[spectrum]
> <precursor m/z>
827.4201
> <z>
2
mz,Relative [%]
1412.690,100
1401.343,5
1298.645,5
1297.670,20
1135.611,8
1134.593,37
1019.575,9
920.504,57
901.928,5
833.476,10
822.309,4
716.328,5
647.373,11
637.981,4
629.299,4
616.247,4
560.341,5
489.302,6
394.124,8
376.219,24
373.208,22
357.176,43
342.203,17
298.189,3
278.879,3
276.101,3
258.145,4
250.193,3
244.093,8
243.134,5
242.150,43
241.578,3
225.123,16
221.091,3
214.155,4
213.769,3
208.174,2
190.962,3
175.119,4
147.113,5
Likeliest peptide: LQDYDVSSVSALTQK
Chance of being right: 99%
Molecular formula: C71H116N18O27; Calculated mass: 1652.8257 Da; Error: -0.1 ppm; Explained intensity: 83%; Bonds covered: 11 of 14; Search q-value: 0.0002; Taxon: Mus musculus; Measured neutral mass: 1652.826 Da; Stretches of unproven order: L1-Q2, S8-V9, T13-Q14
Marked peaks: 147.113 y1; 376.219 y3; 489.302 y4; 560.341 y5; 647.373 y6; 833.476 y8; 920.504 y9; 1019.575 y10; 1134.593 y11; 1297.670 y12; 1412.690 y13; 242.150 b2; 357.176 b3; 258.145 y2-NH3; 225.123 b2-NH3; 716.328 b6-H2O; 214.155 a2; 244.093 int. QD; 373.208 int. VSSV; 394.124 int. DYD

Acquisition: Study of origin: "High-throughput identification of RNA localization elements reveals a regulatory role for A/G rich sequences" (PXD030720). The biological source of the sample is Mus musculus. The sample: material: RNA pull-down eluate from differentiated neuronal cell lysate; extract: desthiobiotinylated RNA affinity purification. Enzyme used for proteolysis: trypsin. Tandem mass spectra were obtained on Q Exactive HF. The peak lists were processed by MaxQuant, which moves fragments of known charge to their 1+ m/z.